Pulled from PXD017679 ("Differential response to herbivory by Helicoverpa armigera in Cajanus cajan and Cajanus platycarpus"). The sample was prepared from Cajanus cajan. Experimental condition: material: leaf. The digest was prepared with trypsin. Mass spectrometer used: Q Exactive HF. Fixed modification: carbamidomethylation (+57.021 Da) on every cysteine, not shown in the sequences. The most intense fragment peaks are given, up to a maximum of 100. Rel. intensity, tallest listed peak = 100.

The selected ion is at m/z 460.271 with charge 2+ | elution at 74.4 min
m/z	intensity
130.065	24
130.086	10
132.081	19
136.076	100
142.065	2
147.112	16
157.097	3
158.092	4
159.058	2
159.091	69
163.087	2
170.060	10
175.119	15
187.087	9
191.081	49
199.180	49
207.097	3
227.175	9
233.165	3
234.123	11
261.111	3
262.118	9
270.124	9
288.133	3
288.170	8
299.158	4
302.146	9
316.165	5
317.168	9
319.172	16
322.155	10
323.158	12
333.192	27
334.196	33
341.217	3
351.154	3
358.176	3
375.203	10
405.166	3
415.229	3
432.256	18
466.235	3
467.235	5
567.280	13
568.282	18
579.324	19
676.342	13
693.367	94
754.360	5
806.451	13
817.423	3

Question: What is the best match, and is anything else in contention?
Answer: LINFLSGR
Probability correct: 0.99
Alternative assignments: none

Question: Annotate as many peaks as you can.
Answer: 175.119 [y(1)], 319.172 [y(3)], 432.256 [y(4)], 579.324 [y(5)], 693.367 [y(6)], 806.451 [y(7)], 227.175 [b(2)], 341.217 [b(3)], 158.092 [y(1)-NH3], 302.146 [y(3)-NH3], 415.229 [y(4)-NH3], 676.342 [y(6)-NH3], 199.180 [a(2)], 375.203 [int(INF)]

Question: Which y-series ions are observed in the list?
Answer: y1, y3, y4, y5, y6 and y7.

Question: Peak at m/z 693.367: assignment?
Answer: At m/z 693.367: y(6), corresponding to the last 6 residues (NFLSGR), charge 1+.

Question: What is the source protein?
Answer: Serine/threonine-protein phosphatase 6 regulatory subunit 3 (KK1_040273, A0A151R7J9), residues 45 to 52.